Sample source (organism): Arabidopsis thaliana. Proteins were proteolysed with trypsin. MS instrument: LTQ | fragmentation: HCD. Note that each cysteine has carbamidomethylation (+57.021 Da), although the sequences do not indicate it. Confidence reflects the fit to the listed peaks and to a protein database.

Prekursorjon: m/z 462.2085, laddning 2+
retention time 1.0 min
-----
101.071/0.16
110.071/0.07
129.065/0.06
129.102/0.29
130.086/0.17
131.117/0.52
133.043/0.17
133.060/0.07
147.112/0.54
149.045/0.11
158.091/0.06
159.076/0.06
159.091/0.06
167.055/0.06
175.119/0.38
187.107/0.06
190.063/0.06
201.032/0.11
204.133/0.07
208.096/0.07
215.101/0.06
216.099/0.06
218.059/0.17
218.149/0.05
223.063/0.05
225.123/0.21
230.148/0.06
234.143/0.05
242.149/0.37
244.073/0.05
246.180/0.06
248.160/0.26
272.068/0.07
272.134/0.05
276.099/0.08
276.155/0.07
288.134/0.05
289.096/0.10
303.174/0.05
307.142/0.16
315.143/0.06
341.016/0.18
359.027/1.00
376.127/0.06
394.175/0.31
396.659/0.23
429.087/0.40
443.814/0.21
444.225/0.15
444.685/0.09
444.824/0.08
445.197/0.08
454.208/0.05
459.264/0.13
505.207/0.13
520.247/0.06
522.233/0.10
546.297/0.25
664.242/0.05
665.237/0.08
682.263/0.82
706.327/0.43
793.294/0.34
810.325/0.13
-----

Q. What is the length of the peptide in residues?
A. Peptide length = 7 residues.

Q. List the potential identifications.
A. LQCQSCK
Est. probability: 99%

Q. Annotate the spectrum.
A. 147.112 y1, 307.142 y2, 394.175 y3, 522.233 y4, 682.263 y5, 810.325 y6, 242.149 b2, 129.102 y1-H2O, 130.086 y1-NH3, 505.207 y4-NH3, 665.237 y5-NH3, 793.294 y6-NH3, 396.659 y6-H2O++, 225.123 b2-NH3, 376.127 int CQS, 101.071 imm(Q), 133.043 imm(C(cam))